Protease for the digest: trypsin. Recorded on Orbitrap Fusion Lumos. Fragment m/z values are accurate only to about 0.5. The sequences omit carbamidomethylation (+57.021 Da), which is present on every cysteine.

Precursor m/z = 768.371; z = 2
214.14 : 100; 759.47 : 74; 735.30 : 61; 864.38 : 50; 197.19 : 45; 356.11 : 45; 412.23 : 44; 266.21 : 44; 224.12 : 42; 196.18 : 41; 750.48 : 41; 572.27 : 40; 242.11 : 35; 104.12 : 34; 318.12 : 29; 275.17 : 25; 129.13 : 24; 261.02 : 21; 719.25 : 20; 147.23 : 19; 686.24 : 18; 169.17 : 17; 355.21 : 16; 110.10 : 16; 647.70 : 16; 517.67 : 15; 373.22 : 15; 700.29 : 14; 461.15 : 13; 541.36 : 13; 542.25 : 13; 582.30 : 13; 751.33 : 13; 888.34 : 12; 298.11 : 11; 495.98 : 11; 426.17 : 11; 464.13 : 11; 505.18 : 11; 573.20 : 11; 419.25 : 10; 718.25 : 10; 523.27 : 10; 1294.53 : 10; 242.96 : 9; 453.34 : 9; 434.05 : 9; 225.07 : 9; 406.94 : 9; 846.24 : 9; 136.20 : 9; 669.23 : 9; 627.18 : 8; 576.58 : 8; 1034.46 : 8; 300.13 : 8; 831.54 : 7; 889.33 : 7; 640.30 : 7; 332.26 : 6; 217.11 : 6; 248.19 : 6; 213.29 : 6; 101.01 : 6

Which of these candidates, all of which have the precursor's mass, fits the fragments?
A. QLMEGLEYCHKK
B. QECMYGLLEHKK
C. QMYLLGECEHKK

A; QLMEGLEYCHKK.

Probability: 0.99
Ion assignments:
147.23  y1
275.17  y2
412.23  y3
572.27  y4
735.30  y5
864.38  y6
1034.46  y8
517.67  y8 2+
582.30  y9 2+
1294.53  y10
647.70  y10 2+
242.11  b2
373.22  b3
129.13  y1-H2O
718.25  y5-NH3
224.12  b2-H2O
355.21  b3-H2O
356.11  b3-NH3
541.36  b5-H2O
101.01  a1
214.14  a2
759.47  precursor-H2O 2+
104.12  immonium M
110.10  immonium H
573.20  y4 M+1